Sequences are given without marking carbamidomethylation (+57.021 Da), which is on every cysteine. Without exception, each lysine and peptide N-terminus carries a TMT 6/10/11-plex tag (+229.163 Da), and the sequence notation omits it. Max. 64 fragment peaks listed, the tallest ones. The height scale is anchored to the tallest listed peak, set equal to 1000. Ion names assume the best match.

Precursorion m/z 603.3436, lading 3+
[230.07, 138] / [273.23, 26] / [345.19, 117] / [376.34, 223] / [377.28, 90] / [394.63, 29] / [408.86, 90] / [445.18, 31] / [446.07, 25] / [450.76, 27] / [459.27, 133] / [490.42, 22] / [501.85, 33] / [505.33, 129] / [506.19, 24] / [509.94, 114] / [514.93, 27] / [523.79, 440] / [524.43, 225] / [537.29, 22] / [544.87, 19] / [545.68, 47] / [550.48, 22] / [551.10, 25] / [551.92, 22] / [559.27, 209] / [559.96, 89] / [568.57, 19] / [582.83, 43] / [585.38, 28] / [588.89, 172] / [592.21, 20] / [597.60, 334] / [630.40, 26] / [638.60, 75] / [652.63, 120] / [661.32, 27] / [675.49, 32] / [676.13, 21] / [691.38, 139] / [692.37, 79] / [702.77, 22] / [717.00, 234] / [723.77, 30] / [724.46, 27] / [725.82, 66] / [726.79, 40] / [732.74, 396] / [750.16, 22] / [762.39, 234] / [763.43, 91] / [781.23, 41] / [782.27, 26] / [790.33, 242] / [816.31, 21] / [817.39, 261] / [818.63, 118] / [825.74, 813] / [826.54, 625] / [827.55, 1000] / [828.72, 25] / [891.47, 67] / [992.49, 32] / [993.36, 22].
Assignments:
376.34 y1
505.33 y2
691.38 y3
762.39 y4
891.47 y5
992.49 y6
675.49 y7^2
732.74 y8^2
345.19 b1
459.27 b2
408.86 b3^2
523.79 b5^2
559.27 b6^2
652.63 b7^2
717.00 b8^2
597.60 parent-H2O^3
506.19 y2 13C
692.37 y3 13C
763.43 y4 13C
993.36 y6 13C
Sequence: DNKTEAWEK
How sure: 0.99
Monoisotopic mass: 1807.0084 Da; Error: +0.3 ppm; Matched intensity: 39%; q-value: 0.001; Protein: Uroporphyrinogen-III synthase (Uros, P51163); Location: 77-85; Neutral mass: 1807.009 Da

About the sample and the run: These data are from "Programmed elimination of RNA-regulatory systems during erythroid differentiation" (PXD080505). Species listed for the study: Homo sapiens and Mus musculus. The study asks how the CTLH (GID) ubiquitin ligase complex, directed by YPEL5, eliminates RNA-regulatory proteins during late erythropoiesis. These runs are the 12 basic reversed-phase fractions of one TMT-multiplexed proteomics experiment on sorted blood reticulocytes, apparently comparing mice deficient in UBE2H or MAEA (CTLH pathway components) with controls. Sample conditions: material: sorted blood reticulocytes; method: TMT multiplexed, SPS-MS3 with FAIMS; fraction: BPRP fraction 03. Digestion of the proteins employed trypsin. The spectra were recorded with CID fragmentation. Fragment m/z values are accurate only to about 0.5.